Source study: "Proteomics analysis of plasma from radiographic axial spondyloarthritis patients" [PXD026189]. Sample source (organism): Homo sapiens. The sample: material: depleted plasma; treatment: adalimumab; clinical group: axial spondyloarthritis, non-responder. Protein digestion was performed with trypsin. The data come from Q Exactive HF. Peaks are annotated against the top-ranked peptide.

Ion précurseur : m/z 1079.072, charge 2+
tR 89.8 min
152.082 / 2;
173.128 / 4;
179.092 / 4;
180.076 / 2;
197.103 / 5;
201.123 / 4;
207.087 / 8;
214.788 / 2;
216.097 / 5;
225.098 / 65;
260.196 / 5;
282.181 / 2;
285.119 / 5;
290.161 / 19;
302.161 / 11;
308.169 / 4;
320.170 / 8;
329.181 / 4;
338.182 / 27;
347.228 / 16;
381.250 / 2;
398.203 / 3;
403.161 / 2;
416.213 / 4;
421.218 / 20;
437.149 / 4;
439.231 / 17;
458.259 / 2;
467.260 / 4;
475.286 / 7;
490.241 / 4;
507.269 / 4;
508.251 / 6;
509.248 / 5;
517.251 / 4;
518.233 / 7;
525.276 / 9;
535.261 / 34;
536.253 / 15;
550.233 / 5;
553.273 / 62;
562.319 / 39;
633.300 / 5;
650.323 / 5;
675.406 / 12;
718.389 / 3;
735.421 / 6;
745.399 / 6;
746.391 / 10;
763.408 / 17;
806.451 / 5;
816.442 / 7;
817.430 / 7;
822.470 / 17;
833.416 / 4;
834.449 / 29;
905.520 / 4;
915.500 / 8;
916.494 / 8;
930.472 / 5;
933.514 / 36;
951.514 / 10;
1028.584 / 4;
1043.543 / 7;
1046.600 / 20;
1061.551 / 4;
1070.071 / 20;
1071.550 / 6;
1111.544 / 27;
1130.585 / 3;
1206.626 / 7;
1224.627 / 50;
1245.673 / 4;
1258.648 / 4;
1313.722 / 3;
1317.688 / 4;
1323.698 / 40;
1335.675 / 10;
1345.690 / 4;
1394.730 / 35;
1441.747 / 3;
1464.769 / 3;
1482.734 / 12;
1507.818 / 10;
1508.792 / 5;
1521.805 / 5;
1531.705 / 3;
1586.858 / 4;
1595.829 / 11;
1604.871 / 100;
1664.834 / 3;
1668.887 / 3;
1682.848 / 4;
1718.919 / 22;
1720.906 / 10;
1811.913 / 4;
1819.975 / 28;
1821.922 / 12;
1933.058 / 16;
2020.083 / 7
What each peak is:
y14: 1604.871
b2: 225.098
b5: 553.273
y10: 1224.627
y11: 1323.698
y5: 562.319
b9: 933.514
y12: 1394.730
b5-H2O: 535.261
b8: 834.449
y16: 1819.975
b3: 338.182
y9: 1111.544
y15: 1718.919
b4-H2O: 421.218
b10: 1046.600
precursor-H2O 2+: 1070.071
b4: 439.231
b7: 763.408
y7: 822.470
y3: 347.228
y17: 1933.058
b13: 1482.734
y6: 675.406
b14: 1595.829
b12: 1335.675
b7-NH3: 746.391
y13: 1507.818
y8: 951.514
a5: 525.276
b3-H2O: 320.170
b2-H2O: 207.087
b9-NH3: 916.494
b9-H2O: 915.500
y4: 475.286
b11: 1206.626
b8-H2O: 816.442
y18: 2020.083
b7-H2O: 745.399
y2: 260.196
a2: 197.103
b6-NH3: 633.300
b6: 650.323
a8: 806.451
TN internal: 216.097
LC[Carbamidomethyl]EF internal: 550.233
SITN internal: 416.213
SI internal: 201.123
b15-NH3 2+: 833.416
a9: 905.520
b10-H2O: 1028.584
y14-H2O: 1586.858
b9 2+: 467.260
b15: 1682.848
C[Carbamidomethyl]EF internal: 437.149
SI-CO internal: 173.128
ITN internal: 329.181
b15-H2O: 1664.834
PLAV internal: 381.250
y4-NH3: 458.259
PLA internal: 282.181
LC[Carbamidomethyl]E internal: 403.161
Putative peptide: HSITNPLAVLC[Carbamidomethyl]EFISQSIK
Estimated confidence: secure
Modified residues: carbamidomethylation on C11; Elemental formula: C96H157N25O29S; Calculated monoisotopic mass: 2156.1300 Da; Cleavages seen: 17 of 18; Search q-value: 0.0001; From protein: Apolipoprotein B-100 (APOB, P04114); Residues: 3184-3202; Order not fixed by the main ion series: I18-K19